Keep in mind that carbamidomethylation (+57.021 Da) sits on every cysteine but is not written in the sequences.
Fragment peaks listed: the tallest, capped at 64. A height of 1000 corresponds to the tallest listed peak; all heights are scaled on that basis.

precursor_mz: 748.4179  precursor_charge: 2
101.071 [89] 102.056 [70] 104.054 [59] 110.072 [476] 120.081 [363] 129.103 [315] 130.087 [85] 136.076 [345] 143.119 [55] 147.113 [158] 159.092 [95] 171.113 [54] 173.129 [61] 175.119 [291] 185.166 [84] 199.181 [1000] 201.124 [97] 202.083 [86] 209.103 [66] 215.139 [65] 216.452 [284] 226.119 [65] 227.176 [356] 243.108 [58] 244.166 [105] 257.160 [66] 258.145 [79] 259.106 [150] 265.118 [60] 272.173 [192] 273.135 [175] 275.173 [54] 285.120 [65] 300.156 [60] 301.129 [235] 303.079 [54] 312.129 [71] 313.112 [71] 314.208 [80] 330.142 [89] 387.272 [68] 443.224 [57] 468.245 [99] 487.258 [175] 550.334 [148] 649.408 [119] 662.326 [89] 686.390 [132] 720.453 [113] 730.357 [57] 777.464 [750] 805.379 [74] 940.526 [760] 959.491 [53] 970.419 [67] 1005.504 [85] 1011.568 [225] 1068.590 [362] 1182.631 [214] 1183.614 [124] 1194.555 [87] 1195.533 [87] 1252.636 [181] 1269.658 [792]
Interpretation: LISNGAYGAVYLVR
Probability correct: 99%
Calculated mass: 1494.8195 Da; Intensity explained: 59%; Cleavages seen: 11 of 13; Order not fixed by the main ion series: L12-V13
Ions assigned:
Y immonium	136.08
int. AV-CO	143.12
int. AV	171.11
int. IS-CO	173.13
y1+	175.12
a2+	199.18
int. IS	201.12
int. SN	202.08
b2+	227.18
int. NGA	243.11
y2-NH3+	257.16
int. SNG	259.11
b3+	314.21
int. SNGA	330.14
y3+	387.27
b5-NH3+	468.25
y4+	550.33
y5+	649.41
y6+	720.45
y7+	777.46
y8+	940.53
y9+	1011.57
y10+	1068.59
y11+	1182.63
y12-NH3+	1252.64
y12+	1269.66

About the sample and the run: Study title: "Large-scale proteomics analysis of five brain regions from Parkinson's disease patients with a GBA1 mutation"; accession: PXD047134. Species of origin: Homo sapiens. Proteolytic enzyme: trypsin. Fragmentation by HCD; spectra measured on Q Exactive HF.